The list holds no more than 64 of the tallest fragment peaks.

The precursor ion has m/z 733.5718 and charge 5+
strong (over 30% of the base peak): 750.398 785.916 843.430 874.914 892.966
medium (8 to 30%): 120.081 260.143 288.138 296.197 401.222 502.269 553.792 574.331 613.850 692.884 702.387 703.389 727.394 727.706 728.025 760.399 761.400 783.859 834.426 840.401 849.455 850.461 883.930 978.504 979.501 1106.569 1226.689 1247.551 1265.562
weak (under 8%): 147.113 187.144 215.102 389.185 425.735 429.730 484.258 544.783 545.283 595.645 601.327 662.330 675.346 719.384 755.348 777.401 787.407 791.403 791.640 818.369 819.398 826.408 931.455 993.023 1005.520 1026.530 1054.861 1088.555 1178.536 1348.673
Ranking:
1. IC[Propionamide]LTPEDEGTHELGLSIVDADGTPLDKERMPIK (prob. 0.40)
Peaks accounted for:
  147.113 y1
  1226.689 y10
  613.850 y10^2
  692.884 y12^2
  750.398 y13^2
  785.916 y14^2
  843.430 y15^2
  892.966 y16^2
  595.645 y16^3
  993.023 y18^2
  979.501 y27^3
  1054.861 y29^3
  288.138 b2
  401.222 b3
  502.269 b4
  755.348 b13^2
  783.859 b14^2
  840.401 b15^2
  777.401 y14-17^2
  834.426 y15-18^2
  484.258 b4-18
  874.914 b16-18^2
  931.455 b17-18^2
  260.143 a2
  215.102 int(VD)
  389.185 int(C[Propionamide]LT)
  545.283 int(KERM)

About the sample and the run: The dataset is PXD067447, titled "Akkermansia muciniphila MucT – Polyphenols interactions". Sample from Akkermansia muciniphila ATCC BAA-835. Conditions of this sample: strain: MucT (ATCC BAA-835); material: cells; medium: basal medium; treatment: vehicle control; time: 12 h. The proteins underwent trypsin digestion. Instrument = Orbitrap Exploris 480; fragmentation = HCD.